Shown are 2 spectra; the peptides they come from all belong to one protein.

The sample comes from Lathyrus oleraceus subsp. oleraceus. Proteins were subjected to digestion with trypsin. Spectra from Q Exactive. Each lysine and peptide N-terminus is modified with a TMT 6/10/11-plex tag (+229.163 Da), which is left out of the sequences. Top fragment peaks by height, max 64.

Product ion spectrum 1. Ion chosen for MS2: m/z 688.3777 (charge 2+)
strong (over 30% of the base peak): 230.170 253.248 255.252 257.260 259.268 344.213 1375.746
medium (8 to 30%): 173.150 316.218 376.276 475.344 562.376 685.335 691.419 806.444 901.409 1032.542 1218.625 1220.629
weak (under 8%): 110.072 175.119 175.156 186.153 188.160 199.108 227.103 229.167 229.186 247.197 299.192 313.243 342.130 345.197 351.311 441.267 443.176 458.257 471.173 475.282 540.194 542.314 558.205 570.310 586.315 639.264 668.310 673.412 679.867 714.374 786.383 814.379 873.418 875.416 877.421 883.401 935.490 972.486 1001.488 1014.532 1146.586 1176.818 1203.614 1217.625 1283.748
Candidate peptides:
- NPEDESVK: 99%
Interpreted peaks:
- whole tag, 230.170
- b1, 344.213
- p, 1375.746
- y1, 376.276
- y7, 1032.542
- b4, 685.335
- a1, 316.218
- y4, 691.419
- y3, 562.376
- y5, 806.444
- y2, 475.344
- b6, 901.409
- b5, 814.379
- int. PED, 342.130
- b3, 570.310
- a6, 873.418
- y4-18, 673.412
- a3, 542.314
- int. PEDE, 471.173
- int. PEDES, 558.205
- y6, 935.490
- b6-18, 883.401
- p-17^2+, 679.867
- a5, 786.383
- y7-18, 1014.532
- b4-17, 668.310
- b2, 441.267

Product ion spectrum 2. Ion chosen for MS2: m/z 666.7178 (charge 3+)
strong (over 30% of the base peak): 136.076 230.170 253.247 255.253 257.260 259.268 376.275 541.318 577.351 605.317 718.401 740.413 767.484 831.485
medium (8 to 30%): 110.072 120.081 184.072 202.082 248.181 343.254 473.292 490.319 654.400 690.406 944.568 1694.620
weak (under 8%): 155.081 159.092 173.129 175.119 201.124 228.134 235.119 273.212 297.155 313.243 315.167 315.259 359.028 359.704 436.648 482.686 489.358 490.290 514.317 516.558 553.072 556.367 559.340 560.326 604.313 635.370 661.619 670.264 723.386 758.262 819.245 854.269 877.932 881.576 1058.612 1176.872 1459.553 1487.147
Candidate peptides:
- LM(+15.99)DILINSLYSNK: 99%
Interpreted peaks:
- whole tag, 230.170
- b3, 605.317
- b5, 831.485
- b4, 718.401
- y3, 577.351
- b3-64, 541.318
- y4, 740.413
- imm(Y), 136.076
- y1, 376.275
- b5-64, 767.484
- b4-64, 654.400
- a4, 690.406
- y2, 490.319
- b6, 944.568
- y2-17, 473.292
- b1, 343.254
- int. INS-18, 297.155
- b7, 1058.612
- y3-17, 560.326
- b2, 490.290
- y4-17, 723.386
- a1, 315.259
- int. INS, 315.167
- y3-18, 559.340

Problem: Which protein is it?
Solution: Endoplasmin homolog (KIW84_060072, A0A9D4VYL1, Pisum sativum).

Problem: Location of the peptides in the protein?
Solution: LMDILINSLYSNK (90-102), NPEDESVK (729-736).

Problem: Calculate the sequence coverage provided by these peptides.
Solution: Out of 817 residues, 21; that is 3%.